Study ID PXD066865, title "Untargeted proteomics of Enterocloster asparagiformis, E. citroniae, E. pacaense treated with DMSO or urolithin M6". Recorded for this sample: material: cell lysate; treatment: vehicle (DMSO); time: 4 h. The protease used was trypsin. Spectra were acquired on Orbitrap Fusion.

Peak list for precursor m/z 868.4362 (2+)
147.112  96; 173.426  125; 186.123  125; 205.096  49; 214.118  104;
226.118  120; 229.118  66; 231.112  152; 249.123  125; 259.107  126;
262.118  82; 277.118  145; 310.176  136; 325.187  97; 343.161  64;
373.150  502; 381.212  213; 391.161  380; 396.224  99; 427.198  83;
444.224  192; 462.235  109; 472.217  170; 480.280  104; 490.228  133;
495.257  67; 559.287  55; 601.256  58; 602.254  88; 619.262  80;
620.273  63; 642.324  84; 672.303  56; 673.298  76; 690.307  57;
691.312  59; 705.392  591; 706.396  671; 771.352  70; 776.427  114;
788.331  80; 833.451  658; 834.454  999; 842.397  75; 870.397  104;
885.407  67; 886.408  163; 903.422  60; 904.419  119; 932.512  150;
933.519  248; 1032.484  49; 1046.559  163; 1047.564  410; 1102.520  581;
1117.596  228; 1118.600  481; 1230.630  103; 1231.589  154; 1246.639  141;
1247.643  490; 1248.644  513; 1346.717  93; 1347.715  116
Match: EFNVEANVGAPQVAYK
Chance of being right: 99%
Modifications: none
Chemical formula: C78H118N20O25
Explained intensity: 42%
Bonds covered: 13 of 15
Neutral mass: 1734.858 Da
Order not fixed by the main ion series: E1-F2, P11-Q12
Interpreted peaks: 147.11 (y(1)), 226.12 (internal-GAP), 249.12 (a(2)), 259.11 (b(2)-H2O), 277.12 (b(2)), 310.18 (y(2)), 325.19 (internal-PQV), 343.16 (internal-NVE), 373.15 (b(3)-H2O), 381.21 (y(3)), 391.16 (b(3)), 396.22 (internal-APQV), 462.24 (a(4)), 472.22 (b(4)-H2O), 480.28 (y(4)), 490.23 (b(4)), 559.29 (internal-PQVAY), 601.26 (b(5)-H2O), 672.30 (b(6)-H2O), 690.31 (b(6)), 705.39 (y(6)), 776.43 (y(7)), 833.45 (y(8)), 885.41 (b(8)-H2O), 903.42 (b(8)), 932.51 (y(9)), 1046.56 (y(10)), 1117.60 (y(11)), 1246.64 (y(12))